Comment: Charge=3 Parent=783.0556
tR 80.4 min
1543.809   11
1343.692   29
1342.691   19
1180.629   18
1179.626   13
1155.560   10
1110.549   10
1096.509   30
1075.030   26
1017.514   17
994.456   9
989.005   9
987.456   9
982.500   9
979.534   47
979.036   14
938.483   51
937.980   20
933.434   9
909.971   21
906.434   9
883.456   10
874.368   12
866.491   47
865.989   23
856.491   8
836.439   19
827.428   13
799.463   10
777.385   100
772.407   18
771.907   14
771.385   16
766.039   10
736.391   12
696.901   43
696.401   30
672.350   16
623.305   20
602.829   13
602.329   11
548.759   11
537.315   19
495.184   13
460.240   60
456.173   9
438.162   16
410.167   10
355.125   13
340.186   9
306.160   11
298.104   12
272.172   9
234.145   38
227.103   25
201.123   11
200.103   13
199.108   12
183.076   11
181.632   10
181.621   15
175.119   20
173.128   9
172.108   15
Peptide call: QADGTGFQSIYSLDKLYPESK (90%)
Modifications: none
Bond coverage: 9 of 20
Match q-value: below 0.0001
Stretches of unproven order: Q1-A2, D3-T5, G6-Q8, S9-I10, S12-K15, P18-E19, S20-K21
Labelled peaks: 777.385 -> prec-NH3+++; 460.240 -> y4; 234.145 -> y2; 1343.692 -> y11 13C; 937.980 -> y16++; 623.305 -> y5; 1342.691 -> y11; 772.407 -> y13++ 13C; 1180.629 -> y10 13C; 172.108 -> a2; 771.907 -> y13++; 355.125 -> b4-NH3; 1179.626 -> y10; 827.428 -> y14-NH3++; 200.103 -> b2; 298.104 -> b3-NH3; 736.391 -> y6; 874.368 -> b9-H2O; 183.076 -> b2-NH3; 456.173 -> b5-NH3; 987.456 -> b10-H2O

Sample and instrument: Source species: Cricetulus griseus. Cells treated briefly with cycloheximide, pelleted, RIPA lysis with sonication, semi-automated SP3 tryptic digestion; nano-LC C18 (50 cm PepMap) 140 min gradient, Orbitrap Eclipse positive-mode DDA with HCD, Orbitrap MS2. Experimental condition: strain: CHO-K1GS (non-antibody producing); material: cell pellet; medium: CD FortiCHO with 4 mM L-glutamine; treatment: cycloheximide before harvest; dose: 100 µg/ml for 5 min; time: 96 h (exponential phase). The proteins underwent trypsin digestion. The mass spectrometer used was Orbitrap Eclipse, with HCD as the fragmentation method.